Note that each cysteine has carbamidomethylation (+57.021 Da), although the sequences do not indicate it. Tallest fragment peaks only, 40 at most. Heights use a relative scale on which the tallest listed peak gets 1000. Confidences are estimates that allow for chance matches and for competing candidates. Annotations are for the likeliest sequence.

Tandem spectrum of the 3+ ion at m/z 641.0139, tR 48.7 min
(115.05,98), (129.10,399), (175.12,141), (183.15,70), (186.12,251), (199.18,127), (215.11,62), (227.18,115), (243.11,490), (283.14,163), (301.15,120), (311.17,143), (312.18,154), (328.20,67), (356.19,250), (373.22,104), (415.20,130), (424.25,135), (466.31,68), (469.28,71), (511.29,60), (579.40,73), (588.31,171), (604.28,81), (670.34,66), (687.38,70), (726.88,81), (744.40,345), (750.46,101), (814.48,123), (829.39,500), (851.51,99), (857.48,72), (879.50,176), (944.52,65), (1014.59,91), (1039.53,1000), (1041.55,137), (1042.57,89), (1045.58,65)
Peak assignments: 1039.53 is y8, 829.39 is y6, 243.11 is b3, 186.12 is GK internal, 356.19 is b4, 312.18 is y2, 175.12 is y1, 415.20 is y6^2, 199.18 is LL-CO internal, 301.15 is DGK internal, 227.18 is LL internal, 115.05 is b2, 726.88 is y12^2, 604.28 is y4, 469.28 is b5, 328.20 is a4, 670.34 is y11^2, 215.11 is a3
Call: GGQLLLDGKPLPQYEHR
Confidence: 99%
Mods: none; Elemental formula: C86H137N25O25; Intensity explained: 57%; Bond coverage: 10 of 16; Source protein: Antigen peptide transporter 1 (TAP1, Q03518); Precursor neutral mass: 1920.020 Da; Residues whose order the peaks leave open: D7-K9, P10-L11, P12-Q13, Y14-E15

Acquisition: In terms of species, the sample is from Homo sapiens. The sample: clinical group: histologically normal; time: adult; material: B cells; extract: basic reversed-phase peptide fractionation; method: basic reversed-phase fractionation, LTQ Orbitrap Elite; fraction: 11. Fragmentation technique: HCD.